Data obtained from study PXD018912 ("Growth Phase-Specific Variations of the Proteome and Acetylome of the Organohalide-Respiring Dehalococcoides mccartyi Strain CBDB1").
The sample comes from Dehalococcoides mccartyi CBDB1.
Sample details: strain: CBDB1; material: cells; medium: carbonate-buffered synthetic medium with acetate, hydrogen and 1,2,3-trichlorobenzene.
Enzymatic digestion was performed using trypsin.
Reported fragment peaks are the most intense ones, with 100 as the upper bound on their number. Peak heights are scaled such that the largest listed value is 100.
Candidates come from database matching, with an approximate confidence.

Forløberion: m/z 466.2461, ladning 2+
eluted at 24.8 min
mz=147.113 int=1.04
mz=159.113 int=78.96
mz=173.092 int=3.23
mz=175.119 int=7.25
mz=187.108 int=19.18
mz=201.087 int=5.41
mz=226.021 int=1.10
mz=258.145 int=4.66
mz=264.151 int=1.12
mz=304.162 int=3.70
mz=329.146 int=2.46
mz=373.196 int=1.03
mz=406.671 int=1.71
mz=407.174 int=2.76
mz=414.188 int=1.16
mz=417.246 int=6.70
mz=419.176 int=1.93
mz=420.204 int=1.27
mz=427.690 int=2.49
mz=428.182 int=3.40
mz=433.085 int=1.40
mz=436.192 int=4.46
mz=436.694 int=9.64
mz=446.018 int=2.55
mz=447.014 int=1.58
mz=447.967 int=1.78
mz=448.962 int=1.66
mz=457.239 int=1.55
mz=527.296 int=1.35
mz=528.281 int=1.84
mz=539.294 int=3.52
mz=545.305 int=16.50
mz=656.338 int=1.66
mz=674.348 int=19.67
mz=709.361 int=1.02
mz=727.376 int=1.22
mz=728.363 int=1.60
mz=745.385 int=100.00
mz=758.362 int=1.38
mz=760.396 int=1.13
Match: SVAEQIER, very strong, 99%
Calculated monoisotopic mass: 930.4771 Da; Bonds covered: 6 of 7; Protein: Small ribosomal subunit protein uS3 (rpsC, Q3ZZL8); Species: Dehalococcoides mccartyi; Residues the ladder does not order: S1-V2
Interpreted peaks:
a2 159.113
internal-AE-CO 173.092
y1 175.119
b2 187.108
internal-AE 201.087
b3 258.145
y4-H2O++ 264.151
y2 304.162
internal-AEQ 329.146
y6++ 373.196
y3 417.246
precursor-H2O++ 457.239
y4-H2O 527.296
y4-NH3 528.281
y4 545.305
y5-H2O 656.338
y5 674.348
y6-H2O 727.376
y6-NH3 728.363
y6 745.385